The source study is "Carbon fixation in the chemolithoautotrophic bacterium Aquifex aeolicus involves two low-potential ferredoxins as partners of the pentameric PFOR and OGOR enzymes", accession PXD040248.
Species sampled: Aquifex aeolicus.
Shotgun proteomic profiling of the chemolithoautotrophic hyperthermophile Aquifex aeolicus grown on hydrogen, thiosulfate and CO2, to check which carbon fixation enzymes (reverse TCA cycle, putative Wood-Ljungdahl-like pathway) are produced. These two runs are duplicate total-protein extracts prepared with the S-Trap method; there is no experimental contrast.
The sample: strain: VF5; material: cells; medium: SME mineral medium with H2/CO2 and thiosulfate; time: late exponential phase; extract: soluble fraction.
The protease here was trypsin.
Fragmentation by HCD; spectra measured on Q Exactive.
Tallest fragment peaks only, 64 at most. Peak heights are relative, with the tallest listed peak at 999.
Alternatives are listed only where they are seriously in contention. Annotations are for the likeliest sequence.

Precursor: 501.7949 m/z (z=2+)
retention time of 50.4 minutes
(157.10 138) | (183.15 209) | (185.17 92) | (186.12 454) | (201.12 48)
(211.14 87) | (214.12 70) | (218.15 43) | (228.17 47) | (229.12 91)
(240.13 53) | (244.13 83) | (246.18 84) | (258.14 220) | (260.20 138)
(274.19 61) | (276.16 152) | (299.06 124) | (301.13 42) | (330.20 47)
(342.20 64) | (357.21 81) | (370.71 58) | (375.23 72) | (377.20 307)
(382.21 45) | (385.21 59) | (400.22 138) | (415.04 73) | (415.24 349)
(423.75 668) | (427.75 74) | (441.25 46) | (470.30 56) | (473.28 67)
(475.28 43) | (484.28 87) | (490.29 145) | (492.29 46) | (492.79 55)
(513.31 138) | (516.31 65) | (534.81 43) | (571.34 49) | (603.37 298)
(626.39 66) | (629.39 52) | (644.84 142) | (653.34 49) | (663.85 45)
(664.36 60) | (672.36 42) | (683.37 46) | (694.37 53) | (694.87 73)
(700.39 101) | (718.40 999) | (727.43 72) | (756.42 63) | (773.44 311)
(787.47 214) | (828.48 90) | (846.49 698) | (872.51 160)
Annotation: {"y(2) +EK": 276.16, "y(3) +T": 377.20, "y(4) +L": 490.29, "y(5) +I": 603.37, "y(6) +D": 718.40, "y(7) +K": 846.49, "y(7)++": 423.75, "y(8)++ +V": 473.28, "b(2) +GV": 157.10, "b(4) +KD": 400.22, "b(5) +I": 513.31, "b(6) +L": 626.39, "b(7) +T": 727.43, "y(2)-H2O": 258.14, "y(6)-H2O": 700.39, "y(7)-H2O": 828.48, "y(7)-NH3++": 415.24, "b(4)-H2O": 382.21, "precursor-H2O++": 492.79, "DI-CO internal": 201.12, "VK internal": 228.17, "DI internal": 229.12, "KD internal": 244.13, "DIL internal": 342.20, "KDI internal": 357.21, "KDIL internal": 470.30}
Proposed sequence: GVKDILTEK (99%)
PTMs: none
Calculated mass: 1001.5757 Da
Cleavages seen: 7 of 8
Protein match: Glutamate-1-semialdehyde 2,1-aminomutase (hemL, O66998)
Protein's organism: Aquifex aeolicus
Neutral mass: 1001.575 Da
Order not fixed by the main ion series: E8-K9